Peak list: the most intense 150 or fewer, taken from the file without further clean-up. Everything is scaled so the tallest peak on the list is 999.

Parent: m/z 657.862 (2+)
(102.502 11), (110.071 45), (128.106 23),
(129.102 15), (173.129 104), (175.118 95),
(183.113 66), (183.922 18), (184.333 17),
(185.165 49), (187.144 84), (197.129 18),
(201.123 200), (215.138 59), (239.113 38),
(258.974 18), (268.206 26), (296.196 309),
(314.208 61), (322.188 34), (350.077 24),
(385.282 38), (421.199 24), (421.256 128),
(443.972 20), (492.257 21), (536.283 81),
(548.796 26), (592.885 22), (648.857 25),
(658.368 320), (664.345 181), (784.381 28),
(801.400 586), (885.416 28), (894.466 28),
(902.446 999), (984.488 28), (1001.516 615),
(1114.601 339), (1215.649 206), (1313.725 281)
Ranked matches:
- VTIVTHQDVFR, 99%
Modifications: none
Bonds covered: 10 of 10
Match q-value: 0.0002
Labelled peaks:
y7: 902.446
y8: 1001.516
y6: 801.400
y9: 1114.601
b3-18: 296.196
y10: 1215.649
b2: 201.123
y5: 664.345
y3: 421.256
a2: 173.129
y1: 175.118
TI-28 internal: 187.144
y4: 536.283
b2-18: 183.113
b3: 314.208
TI internal: 215.138
immonium H: 110.071
TH internal: 239.113
y2: 322.188
b8: 894.466
y8-17: 984.488
y7-17: 885.416
y6-17: 784.381
y9-18^2: 548.796
precursor-18^2: 648.857
y8-18^2: 492.257
TI-18 internal: 197.129

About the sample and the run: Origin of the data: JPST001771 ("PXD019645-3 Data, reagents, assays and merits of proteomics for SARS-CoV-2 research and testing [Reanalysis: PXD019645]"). Sample conditions: material: cells. Proteolytic enzyme: trypsin. The instrument was Orbitrap Fusion Lumos.